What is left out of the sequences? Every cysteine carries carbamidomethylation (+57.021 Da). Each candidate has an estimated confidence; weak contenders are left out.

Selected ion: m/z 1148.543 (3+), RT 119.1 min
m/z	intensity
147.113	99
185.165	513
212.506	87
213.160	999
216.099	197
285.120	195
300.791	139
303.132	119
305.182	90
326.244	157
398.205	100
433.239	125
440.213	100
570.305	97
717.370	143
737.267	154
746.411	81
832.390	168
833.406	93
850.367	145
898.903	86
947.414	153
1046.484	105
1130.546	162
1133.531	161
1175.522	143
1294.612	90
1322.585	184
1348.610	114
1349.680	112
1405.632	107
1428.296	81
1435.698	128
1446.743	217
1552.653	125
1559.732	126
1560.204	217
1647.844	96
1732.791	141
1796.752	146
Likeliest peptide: LVLPGGIDTHTHMQFPFM[Oxidation]GSQSVDDFHQGTK
How sure: very high
Mods: oxidation on M18
Formula: C152H227N41O47S2
Theoretical neutral mass: 3442.6074 Da
Matched intensity: 65%
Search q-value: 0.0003
From protein: Dihydropyrimidinase (Dpys, Q63150)
Residues: 58-88
Protein's organism: Rattus norvegicus
Peak identities: b2 213.160 | a2 185.165 | internal SQ 216.099 | internal SQS-H2O 285.120 | y7 832.390 | y10 1133.531 | b3 326.244 | y8 947.414 | y15^2+ 850.367 | y6 717.370 | y16-CH4SO 1732.791 | y14 1552.653 | y4 433.239 | internal SQS 303.132 | y12 1348.610 | y13 1405.632 | y9 1046.484 | internal PGGID 440.213 | y1 147.113 | y5 570.305 | b15 1647.844 | y3 305.182 | y16^2+ 898.903

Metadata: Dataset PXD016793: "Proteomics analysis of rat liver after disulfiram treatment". The specimen is from Rattus norvegicus. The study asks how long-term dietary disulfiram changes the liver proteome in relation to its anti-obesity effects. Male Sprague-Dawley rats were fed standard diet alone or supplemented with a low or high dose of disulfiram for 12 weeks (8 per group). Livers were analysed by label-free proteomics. Conditions of this sample: strain: Sprague-Dawley; material: liver; treatment: none (standard diet alone); dose: 0 mg/kg body weight; medium: standard diet; time: 12 weeks. Proteins were digested with trypsin. Tandem mass spectra were obtained on Q Exactive by means of HCD fragmentation.